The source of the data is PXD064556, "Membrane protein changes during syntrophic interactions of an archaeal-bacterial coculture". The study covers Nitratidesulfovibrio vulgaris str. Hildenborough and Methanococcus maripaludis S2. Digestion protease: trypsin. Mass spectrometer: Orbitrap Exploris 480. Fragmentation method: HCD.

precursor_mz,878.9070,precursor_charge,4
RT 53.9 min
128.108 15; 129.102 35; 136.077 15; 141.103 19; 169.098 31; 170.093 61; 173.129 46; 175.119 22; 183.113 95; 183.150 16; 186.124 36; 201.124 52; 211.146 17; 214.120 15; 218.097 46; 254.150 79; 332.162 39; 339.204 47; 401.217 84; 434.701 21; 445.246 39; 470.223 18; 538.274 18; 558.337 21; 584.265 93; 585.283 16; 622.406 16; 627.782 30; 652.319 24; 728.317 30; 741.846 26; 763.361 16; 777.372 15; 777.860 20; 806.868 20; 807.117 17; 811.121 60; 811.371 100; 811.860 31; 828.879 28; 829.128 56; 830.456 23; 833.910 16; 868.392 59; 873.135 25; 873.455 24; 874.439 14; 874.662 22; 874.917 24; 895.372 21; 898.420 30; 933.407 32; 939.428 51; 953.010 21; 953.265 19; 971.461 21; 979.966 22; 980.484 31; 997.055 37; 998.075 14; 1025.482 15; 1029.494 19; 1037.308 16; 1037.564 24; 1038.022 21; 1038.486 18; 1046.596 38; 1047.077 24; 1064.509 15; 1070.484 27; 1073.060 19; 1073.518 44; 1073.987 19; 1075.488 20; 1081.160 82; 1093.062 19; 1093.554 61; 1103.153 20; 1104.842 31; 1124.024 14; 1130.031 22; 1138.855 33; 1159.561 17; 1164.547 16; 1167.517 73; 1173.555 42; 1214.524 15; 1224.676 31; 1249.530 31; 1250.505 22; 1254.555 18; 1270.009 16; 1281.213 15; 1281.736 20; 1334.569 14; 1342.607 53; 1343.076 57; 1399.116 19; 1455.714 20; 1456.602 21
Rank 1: VTAPAYLISVAENDAIEYVSNSPMASENHPER with a potassium ion in place of a proton (+37.956 Da) (unlocalised)
Certainty: 90%
Other contenders: none
Protein: Small ribosomal subunit protein uS4 (rps4, Q6LXN0)
Position in protein: 138-169
Species: Methanococcus maripaludis
Precursor neutral mass: 3511.599 Da
Peak identities: 136.077 imm(Y), 173.129 a2, 175.119 y1, 183.113 b2-H2O, 201.124 b2, 254.150 b3-H2O, 332.162 PAY internal, 401.217 y3, 434.701 y7^2, 445.246 PAYL internal, 470.223 y8^2, 538.274 y4, 584.265 y10^2, 627.782 y11^2, 652.319 y5, 728.317 y13^2, 763.361 y6-H2O, 777.860 y14^2, 811.121 y29^4, 811.371 y29^4 iso1, 828.879 y30^4, 829.128 y30^4 iso1, 868.392 y7, 874.662 precursor-NH3^4, 874.917 precursor-NH3^4 iso1, 895.372 y24^3, 939.428 y8, 1070.484 y9, 1081.160 y29^3, 1104.842 y30^3, 1167.517 y10, 1249.530 y22^2, 1254.555 y11, 1399.116 y25^2